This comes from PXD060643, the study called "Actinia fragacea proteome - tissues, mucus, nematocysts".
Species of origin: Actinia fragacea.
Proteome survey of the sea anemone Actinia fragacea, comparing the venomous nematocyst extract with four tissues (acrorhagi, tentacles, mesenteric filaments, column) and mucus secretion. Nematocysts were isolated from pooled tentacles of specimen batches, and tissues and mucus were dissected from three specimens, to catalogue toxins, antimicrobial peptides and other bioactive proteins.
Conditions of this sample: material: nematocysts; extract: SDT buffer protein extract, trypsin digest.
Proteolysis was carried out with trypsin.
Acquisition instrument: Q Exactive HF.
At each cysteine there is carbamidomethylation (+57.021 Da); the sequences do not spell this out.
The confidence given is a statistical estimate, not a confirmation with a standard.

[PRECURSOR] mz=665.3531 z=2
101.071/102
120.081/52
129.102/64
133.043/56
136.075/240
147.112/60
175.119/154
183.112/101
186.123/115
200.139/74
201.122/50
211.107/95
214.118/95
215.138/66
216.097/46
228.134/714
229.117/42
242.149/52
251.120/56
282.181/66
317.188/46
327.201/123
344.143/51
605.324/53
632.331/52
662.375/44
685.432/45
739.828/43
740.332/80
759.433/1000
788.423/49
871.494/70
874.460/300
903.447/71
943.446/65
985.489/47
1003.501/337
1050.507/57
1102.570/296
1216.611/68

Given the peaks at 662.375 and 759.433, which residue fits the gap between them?
Measured gap 97.058 versus residue mass 97.053: a match to proline (P).

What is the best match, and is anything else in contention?
INVEDPSSTLVR - very high, 99%

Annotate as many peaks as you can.
175.119 is y1, 662.375 is y6, 759.433 is y7, 874.460 is y8, 1003.501 is y9, 1102.570 is y10, 1216.611 is y11, 228.134 is b2, 327.201 is b3, 985.489 is y9-18, 211.107 is b2-17, 200.139 is a2, 186.123 is int. NV-28, 201.122 is int. VE-28, 214.118 is int. NV, 215.138 is int. TL, 229.117 is int. VE, 344.143 is int. VED

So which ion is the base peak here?
m/z 759.433, ion y7, the last 7 residues (PSSTLVR), charge 1+.